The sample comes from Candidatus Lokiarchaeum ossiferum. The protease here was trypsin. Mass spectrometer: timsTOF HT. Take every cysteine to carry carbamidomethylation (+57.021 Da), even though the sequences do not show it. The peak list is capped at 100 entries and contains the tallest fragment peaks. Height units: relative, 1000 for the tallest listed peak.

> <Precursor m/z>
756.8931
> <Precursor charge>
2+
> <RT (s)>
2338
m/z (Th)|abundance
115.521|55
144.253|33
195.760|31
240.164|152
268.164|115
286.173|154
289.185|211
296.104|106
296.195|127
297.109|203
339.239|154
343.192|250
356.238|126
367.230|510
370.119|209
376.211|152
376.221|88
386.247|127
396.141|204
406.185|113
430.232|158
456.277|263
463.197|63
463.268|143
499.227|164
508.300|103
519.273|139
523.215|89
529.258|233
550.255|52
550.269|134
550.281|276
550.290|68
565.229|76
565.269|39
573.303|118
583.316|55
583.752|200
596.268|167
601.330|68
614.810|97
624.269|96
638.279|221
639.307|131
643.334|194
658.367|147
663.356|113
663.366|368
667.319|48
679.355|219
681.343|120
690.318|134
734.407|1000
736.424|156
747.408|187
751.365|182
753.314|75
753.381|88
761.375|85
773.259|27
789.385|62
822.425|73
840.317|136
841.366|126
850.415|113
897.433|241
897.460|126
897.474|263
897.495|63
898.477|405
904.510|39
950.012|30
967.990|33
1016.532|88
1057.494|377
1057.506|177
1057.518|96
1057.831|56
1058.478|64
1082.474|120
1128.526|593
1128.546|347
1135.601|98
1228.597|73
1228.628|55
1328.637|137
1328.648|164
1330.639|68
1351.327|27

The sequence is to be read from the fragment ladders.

The precursor has m/z 756.8931 and charge 2+, which gives a neutral mass of 1511.772 Da.

y-ion series, C-terminus onward, starting at 19.018 (water plus a proton):
y? 289.185: +270.167 = an unassigned stretch
y? 376.221: +87.036 = S
y? 550.281: +174.060 = a gap consistent with S + S
y? 663.366: +113.085 = L/I
y? 734.407: +71.041 = A
y? 897.474: +163.067 = Y
y? 1057.494: +160.020 = C(+57.02)
y? 1128.526: +71.032 = A
y? 1328.648: +200.122 = tentatively L/I + S, or T + V, order unknown
Difference between MH+ and the last y ion: 184.13 = tentatively A + L/I, order unknown

The b-ion series, read from the N-terminus, with a start of 1.007 (one proton):
b? 286.173: +285.166 = tentatively V + W, order unknown
b? 456.277: +170.104 = tentatively A + V, or G + L/I, order unknown
b? 850.415: +394.138 = an unassigned stretch

b 286.173 plus y 1328.648 differs from the neutral mass plus two protons by 101.03 = T
b 286.173 plus y 1128.526 differs from the neutral mass plus two protons by 99.09 = V

Reading, N- to C-terminus: [184.13 Da]TVACYAL[174.060 Da]S[270.167 Da] (unresolved stretches are given as masses). I and L are not distinguished.

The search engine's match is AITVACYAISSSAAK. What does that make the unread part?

AI accounts for the 184.13 gap (calc. 184.121).
SS accounts for the 174.060 gap (calc. 174.064).
AAK accounts for the 270.167 gap (calc. 270.169).
The whole peptide comes to 1511.765 Da, against 1511.772 measured.

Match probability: 0.99
Peaks accounted for: 289.185 (y3+), 376.221 (y4+), 550.281 (y6+), 663.366 (y7+), 734.407 (y8+), 897.474 (y9+), 1057.494 (y10+), 529.258 (y10++), 1128.526 (y11+), 1328.648 (y13+), 286.173 (b3+), 456.277 (b5+), 850.415 (b8+), 268.164 (b3-H2O+), 367.230 (b4-H2O+), 761.375 (b7-H2O+)